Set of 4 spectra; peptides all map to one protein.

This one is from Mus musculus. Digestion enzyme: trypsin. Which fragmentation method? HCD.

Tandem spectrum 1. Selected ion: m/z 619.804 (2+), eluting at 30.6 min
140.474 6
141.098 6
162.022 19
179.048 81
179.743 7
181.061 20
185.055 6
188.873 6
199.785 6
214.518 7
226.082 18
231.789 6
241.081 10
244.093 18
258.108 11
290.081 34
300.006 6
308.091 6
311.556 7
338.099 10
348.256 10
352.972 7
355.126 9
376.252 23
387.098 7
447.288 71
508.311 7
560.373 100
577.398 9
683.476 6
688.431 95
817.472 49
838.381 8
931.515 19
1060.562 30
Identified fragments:
| m/z | ion |
|---|---|
| 179.048 | y1 +C[+57.0215] |
| 308.091 | y2 +E |
| 376.252 | b1 +[+304.2071]-A |
| 447.288 | b2 +A |
| 560.373 | b3 +L |
| 688.431 | b4 +Q |
| 817.472 | b5 +E |
| 931.515 | b6 +N |
| 1060.562 | b7 +E |
| 290.081 | y2-H2O |
| 348.256 | a1 |
| 226.082 | internal EN-H2O |
| 244.093 | internal EN |
| 258.108 | internal QE |
Best hit: [+304.2071]-AALQENEC[+57.0215], 99%

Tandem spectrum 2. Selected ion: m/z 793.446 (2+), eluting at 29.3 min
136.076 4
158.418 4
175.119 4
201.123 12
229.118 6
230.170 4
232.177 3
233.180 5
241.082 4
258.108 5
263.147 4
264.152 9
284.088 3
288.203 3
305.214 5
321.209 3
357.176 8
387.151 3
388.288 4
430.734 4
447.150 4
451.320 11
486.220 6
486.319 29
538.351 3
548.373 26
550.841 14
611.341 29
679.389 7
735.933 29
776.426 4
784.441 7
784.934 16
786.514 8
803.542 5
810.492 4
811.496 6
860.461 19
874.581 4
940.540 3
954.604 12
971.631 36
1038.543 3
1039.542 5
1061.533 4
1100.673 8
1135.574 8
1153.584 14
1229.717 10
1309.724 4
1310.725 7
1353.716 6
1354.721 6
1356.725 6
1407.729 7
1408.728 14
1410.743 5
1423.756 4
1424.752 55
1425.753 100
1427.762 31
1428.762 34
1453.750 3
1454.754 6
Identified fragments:
| m/z | ion |
|---|---|
| 451.320 | y1 +K[+304.2071] |
| 803.542 | y4 +PVR |
| 874.581 | y5 +A |
| 971.631 | y6 +P |
| 486.319 | y6 2+ |
| 1100.673 | y7 +E |
| 550.841 | y7 2+ |
| 1229.717 | y8 +E |
| 679.389 | y9 2+ +Q |
| 735.933 | y10 2+ +L |
| 229.118 | b2 +DL |
| 357.176 | b3 +Q |
| 486.220 | b4 +E |
| 1135.574 | b10 |
| 786.514 | y4-NH3 |
| 954.604 | y6-NH3 |
| 201.123 | a2 |
| 784.441 | precursor-H2O 2+ |
| 784.934 | precursor-NH3 2+ |
| 387.151 | internal QEE |
| 305.214 | cleaved tag |
Best hit: DLQEEPAPVRK[+304.2071], 99%

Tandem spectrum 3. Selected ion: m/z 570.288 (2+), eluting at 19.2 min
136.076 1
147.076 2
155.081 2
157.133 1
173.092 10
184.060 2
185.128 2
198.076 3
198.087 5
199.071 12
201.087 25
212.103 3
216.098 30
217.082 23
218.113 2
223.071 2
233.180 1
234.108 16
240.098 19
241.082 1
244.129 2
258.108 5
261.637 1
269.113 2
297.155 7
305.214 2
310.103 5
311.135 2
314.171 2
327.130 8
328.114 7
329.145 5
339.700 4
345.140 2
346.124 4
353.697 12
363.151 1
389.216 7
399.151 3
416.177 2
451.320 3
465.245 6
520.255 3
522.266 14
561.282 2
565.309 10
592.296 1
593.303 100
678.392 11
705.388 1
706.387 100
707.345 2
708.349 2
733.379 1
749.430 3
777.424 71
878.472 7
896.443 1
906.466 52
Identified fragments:
| m/z | ion |
|---|---|
| 234.108 | y2 +QS |
| 363.151 | y3 +E |
| 465.245 | b1 +[+304.2071]-C[+57.0215] |
| 522.266 | b2 +G |
| 593.303 | b3 +A |
| 706.387 | b4 +I |
| 777.424 | b5 +A |
| 906.466 | b6 +E |
| 216.098 | y2-H2O |
| 217.082 | y2-NH3 |
| 345.140 | y3-H2O |
| 346.124 | y3-NH3 |
| 416.177 | y4-H2O |
| 565.309 | a3 |
| 678.392 | a4 |
| 749.430 | a5 |
| 878.472 | a6 |
| 561.282 | precursor-H2O 2+ |
| 157.133 | internal AI-CO |
| 173.092 | internal AE-CO |
| 185.128 | internal AI |
| 201.087 | internal AE |
| 240.098 | internal EQ-H2O |
| 258.108 | internal EQ |
| 311.135 | internal AEQ-H2O |
| 314.171 | internal IAE |
| 329.145 | internal AEQ |
| 305.214 | cleaved tag |
Best hit: [+304.2071]-C[+57.0215]GAIAEQS, 99%

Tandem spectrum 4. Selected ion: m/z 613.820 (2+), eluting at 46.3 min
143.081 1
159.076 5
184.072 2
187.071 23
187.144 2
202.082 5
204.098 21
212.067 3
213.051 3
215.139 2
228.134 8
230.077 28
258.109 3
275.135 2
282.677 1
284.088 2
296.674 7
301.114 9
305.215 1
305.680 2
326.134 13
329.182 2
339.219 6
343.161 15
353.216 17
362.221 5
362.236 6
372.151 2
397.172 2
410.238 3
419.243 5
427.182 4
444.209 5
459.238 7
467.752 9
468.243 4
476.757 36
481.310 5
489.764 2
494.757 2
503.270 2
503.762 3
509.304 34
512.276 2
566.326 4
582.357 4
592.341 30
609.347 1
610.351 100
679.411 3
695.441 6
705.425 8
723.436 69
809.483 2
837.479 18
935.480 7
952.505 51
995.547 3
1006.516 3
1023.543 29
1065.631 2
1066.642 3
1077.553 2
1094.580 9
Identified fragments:
| m/z | ion |
|---|---|
| 204.098 | y2 +AN |
| 275.135 | y3 +A |
| 362.236 | b1 +[+304.2071]-G |
| 509.304 | b2 +F |
| 610.351 | b3 +T |
| 723.436 | b4 +L |
| 837.479 | b5 +N |
| 952.505 | b6 +D |
| 1023.543 | b7 +A |
| 1094.580 | b8 +A |
| 187.071 | y2-NH3 |
| 258.109 | y3-NH3 |
| 372.151 | y4-H2O |
| 592.341 | b3-H2O |
| 705.425 | b4-H2O |
| 935.480 | b6-NH3 |
| 1006.516 | b7-NH3 |
| 1077.553 | b8-NH3 |
| 481.310 | a2 |
| 582.357 | a3 |
| 695.441 | a4 |
| 809.483 | a5 |
| 995.547 | a7 |
| 143.081 | internal AA |
| 187.144 | internal TL-CO |
| 202.082 | internal ND-CO |
| 215.139 | internal TL |
| 228.134 | internal LN |
| 230.077 | internal ND |
| 301.114 | internal NDA |
| 329.182 | internal TLN |
| 343.161 | internal LND |
| 444.209 | internal TLND |
| 305.215 | cleaved tag |
Best hit: [+304.2071]-GFTLNDAAN, 99%

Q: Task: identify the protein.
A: Leucine-rich PPR motif-containing protein, mitochondrial (Lrpprc, Q6PB66).

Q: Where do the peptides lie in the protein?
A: DLQEEPAPVRK (67-77), AALQENEC (492-499), GFTLNDAAN (1098-1106), CGAIAEQS (1275-1282).

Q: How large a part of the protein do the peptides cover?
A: 36 of 1392 residues covered (3%).